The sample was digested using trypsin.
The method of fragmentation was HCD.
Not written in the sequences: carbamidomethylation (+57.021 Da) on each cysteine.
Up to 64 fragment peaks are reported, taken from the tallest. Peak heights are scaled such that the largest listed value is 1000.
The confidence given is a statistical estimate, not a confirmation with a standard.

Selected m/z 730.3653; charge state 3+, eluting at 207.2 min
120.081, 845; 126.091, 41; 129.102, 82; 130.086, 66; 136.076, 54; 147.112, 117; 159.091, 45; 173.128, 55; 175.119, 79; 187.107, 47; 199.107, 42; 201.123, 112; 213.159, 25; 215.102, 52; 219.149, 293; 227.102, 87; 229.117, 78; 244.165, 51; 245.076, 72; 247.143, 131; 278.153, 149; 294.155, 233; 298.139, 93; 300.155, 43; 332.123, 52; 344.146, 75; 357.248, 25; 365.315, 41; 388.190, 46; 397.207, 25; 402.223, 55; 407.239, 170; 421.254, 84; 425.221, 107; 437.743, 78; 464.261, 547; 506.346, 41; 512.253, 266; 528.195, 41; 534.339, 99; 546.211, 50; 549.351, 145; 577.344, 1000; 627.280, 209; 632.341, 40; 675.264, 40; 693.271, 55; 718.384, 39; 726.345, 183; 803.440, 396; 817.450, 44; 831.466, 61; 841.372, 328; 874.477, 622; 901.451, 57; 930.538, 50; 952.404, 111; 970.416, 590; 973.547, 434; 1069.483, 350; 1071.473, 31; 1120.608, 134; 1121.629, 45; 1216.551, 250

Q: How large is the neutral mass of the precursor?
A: 2188.074 Da, found by subtracting 1.00728 from the m/z and multiplying the difference by 3.

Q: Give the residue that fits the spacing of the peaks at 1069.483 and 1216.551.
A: Taking the difference yields 147.068, in agreement with phenylalanine (F), residue mass 147.068.

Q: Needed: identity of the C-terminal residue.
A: Lysine [K].

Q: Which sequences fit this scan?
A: [Carbamyl]-LHLGIPEAVFVEDVDSFMK
Assignment confidence: 99%
Could also be: -

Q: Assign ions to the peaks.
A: F immonium (120.081) | a1 (129.102) | y1-NH3 (130.086) | y1 (147.112) | internal DV-CO (187.107) | internal PE-CO (199.107) | internal VE-CO (201.123) | internal DV (215.102) | internal VF-CO (219.149) | internal PE (227.102) | internal VE (229.117) | internal ED (245.076) | internal VF (247.143) | y2 (278.153) | b2 (294.155) | internal PEA (298.139) | internal EAV (300.155) | internal VED (344.146) | internal GIPE (397.207) | b7²⁺ (402.223) | b3 (407.239) | internal HLGI (421.254) | y3 (425.221) | b8²⁺ (437.743) | b4 (464.261) | y4 (512.253) | a5 (549.351) | b5 (577.344) | y5 (627.280) | y6 (726.345) | b7 (803.440) | y7 (841.372) | b8 (874.477) | y8-H2O (952.404) | y8 (970.416) | b9 (973.547) | y9 (1069.483) | b10 (1120.608) | y10 (1216.551)

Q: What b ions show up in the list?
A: b2, b3, b4, b5, b7, b8, b9 and b10.

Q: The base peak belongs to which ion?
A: The peak at m/z 577.344 belongs to b5, i.e. the first 5 residues (LHLGI), charge 1+.